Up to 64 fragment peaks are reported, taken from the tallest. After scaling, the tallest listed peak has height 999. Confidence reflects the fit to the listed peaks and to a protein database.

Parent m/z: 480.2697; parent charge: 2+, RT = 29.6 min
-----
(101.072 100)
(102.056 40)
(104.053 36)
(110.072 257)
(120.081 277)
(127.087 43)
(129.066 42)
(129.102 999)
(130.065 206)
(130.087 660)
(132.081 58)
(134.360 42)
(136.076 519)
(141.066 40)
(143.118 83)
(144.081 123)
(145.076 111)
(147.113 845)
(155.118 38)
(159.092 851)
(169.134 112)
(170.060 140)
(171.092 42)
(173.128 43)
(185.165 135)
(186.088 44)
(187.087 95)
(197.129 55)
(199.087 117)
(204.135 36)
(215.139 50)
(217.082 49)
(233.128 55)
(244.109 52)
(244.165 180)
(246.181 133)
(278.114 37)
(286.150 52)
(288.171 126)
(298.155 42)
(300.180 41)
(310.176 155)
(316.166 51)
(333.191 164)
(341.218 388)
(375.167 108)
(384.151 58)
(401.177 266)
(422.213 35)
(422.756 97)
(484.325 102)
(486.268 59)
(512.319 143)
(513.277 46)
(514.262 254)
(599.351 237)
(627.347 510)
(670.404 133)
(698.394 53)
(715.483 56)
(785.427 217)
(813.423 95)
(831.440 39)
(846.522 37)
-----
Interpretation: DERILWK
Assignment confidence: probable, 95%
PTMs: none | Chemical formula: C44H70N12O12 | Matched intensity: 54% | Bond coverage: 5 of 6 | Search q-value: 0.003 | Protein match: Translocon-associated protein subunit gamma (Ssr3, Q9DCF9) | Residues: 118-124 | Observed mass: 958.525 Da | Stretches of unproven order: E2-R3
Assignments:
immonium E	102.056
y1-H2O	129.102
y1-NH3	130.087
y1	147.113
immonium W	159.092
a2	217.082
y2-NH3	316.166
y2	333.191
b3-NH3	384.151
b3	401.177
y6 2+	422.756
a4	486.268
int. ERIL	512.319
b4	514.262
a5	599.351
b5	627.347
a6	785.427
b6	813.423

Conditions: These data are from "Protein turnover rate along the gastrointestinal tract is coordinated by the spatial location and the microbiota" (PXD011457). The biological source of the sample is Mus musculus. Recorded for this sample: fraction: SAX fraction pH 3. Enzymatic digestion was performed using trypsin. The peptide ions were fragmented by HCD.